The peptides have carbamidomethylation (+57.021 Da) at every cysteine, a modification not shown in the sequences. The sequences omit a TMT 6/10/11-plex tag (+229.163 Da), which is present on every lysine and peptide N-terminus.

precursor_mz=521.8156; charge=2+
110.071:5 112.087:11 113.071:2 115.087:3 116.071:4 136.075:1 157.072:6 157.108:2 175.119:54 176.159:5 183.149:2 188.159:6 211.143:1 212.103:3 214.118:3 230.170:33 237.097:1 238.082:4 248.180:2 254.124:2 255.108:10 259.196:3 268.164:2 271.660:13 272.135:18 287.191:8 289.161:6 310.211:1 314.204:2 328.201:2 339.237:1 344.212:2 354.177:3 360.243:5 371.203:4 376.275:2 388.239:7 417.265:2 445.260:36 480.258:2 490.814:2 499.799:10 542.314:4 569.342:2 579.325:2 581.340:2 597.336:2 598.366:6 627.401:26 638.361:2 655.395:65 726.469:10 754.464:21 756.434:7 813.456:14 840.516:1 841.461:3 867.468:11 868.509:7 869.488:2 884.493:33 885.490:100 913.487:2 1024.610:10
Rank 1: GTGPLVNR, probability 99%
Modifications: only the fixed ones | Molecular formula: C42[13C]4H80N13[15N]O13 | Monoisotopic mass: 1041.6134 Da | Share of listed intensity explained: 56% | From protein: Uncharacterized protein (NEMVEDRAFT_v1g78945, A7RES5) | Species: Nematostella vectensis | Precursor neutral mass: 1041.617 Da | Stretches of unproven order: none
Ions assigned:
  112.087 imm(R-NH3)
  157.108 y(1)-H2O
  175.119 y(1)
  183.149 PL-CO internal
  211.143 PL internal
  214.118 VN internal
  230.170 tag ion
  259.196 a(1)
  268.164 GPL internal
  272.135 y(2)-NH3
  287.191 b(1)
  289.161 y(2)
  310.211 PLV internal
  328.201 y(6)^2
  360.243 a(2)
  371.203 y(3)-NH3
  388.239 b(2)
  417.265 a(3)
  445.260 b(3)
  542.314 b(4)
  581.340 y(5)-NH3
  598.366 y(5)
  627.401 a(5)
  638.361 y(6)-NH3
  655.395 b(5)
  726.469 a(6)
  754.464 b(6)
  756.434 y(7)
  840.516 a(7)
  868.509 b(7)

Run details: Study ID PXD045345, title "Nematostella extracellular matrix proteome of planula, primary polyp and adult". Species sampled: Nematostella vectensis. The sample: material: decellularized mesoglea (extracellular matrix). Protease for the digest: trypsin. The instrument in this experiment was Q Exactive.